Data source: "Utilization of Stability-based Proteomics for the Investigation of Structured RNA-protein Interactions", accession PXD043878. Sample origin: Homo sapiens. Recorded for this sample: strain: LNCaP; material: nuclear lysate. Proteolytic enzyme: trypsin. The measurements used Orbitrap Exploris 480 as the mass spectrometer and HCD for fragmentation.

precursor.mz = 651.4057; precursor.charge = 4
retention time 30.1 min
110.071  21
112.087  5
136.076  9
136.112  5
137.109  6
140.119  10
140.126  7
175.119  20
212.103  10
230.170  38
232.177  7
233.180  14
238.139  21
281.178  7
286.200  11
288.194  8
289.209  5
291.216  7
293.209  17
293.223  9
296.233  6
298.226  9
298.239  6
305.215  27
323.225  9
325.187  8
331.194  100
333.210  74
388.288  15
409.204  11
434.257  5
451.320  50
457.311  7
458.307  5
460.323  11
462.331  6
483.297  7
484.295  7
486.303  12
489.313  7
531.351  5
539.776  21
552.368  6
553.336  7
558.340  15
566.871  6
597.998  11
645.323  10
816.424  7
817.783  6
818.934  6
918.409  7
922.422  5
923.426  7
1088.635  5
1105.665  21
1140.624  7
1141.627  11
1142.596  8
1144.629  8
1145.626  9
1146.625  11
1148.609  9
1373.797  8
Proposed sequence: [TMTpro]-K[TMTpro]GPGLAVQSGDK[TMTpro]TK[TMTpro]
Match confidence: good, 90%
Mods: a TMTpro tag on the N-terminus, a TMTpro tag on K1, a TMTpro tag on K12 and a TMTpro tag on K14; Source protein: RNA-binding protein 14 (RBM14, Q96PK6); Location: 153-166; Protein's organism: Homo sapiens; Measured neutral mass: 2601.594 Da; Order taken from the database: K1-L5, V7-K12
Assignments:
110.071  21 ?
112.087  5 ?
136.076  9 ?
136.112  5 ?
137.109  6 ?
140.119  10 ?
140.126  7 ?
175.119  20 ?
212.103  10 ?
230.170  38 ?
232.177  7 ?
233.180  14 ?
238.139  21 ?
281.178  7 ?
286.200  11 ?
288.194  8 ?
289.209  5 ?
291.216  7 ?
293.209  17 ?
293.223  9 ?
296.233  6 ?
298.226  9 ?
298.239  6 ?
305.215  27 whole tag
323.225  9 ?
325.187  8 ?
331.194  100 ?
333.210  74 ?
388.288  15 ?
409.204  11 ?
434.257  5 ?
451.320  50 y1
457.311  7 ?
458.307  5 ?
460.323  11 ?
462.331  6 ?
483.297  7 ?
484.295  7 ?
486.303  12 ?
489.313  7 ?
531.351  5 b5^2
539.776  21 ?
552.368  6 y2
553.336  7 ?
558.340  15 ?
566.871  6 b6^2
597.998  11 ?
645.323  10 ?
816.424  7 ?
817.783  6 ?
818.934  6 ?
918.409  7 ?
922.422  5 ?
923.426  7 ?
1088.635  5 ?
1105.665  21 ?
1140.624  7 ?
1141.627  11 ?
1142.596  8 ?
1144.629  8 ?
1145.626  9 ?
1146.625  11 ?
1148.609  9 ?
1373.797  8 ?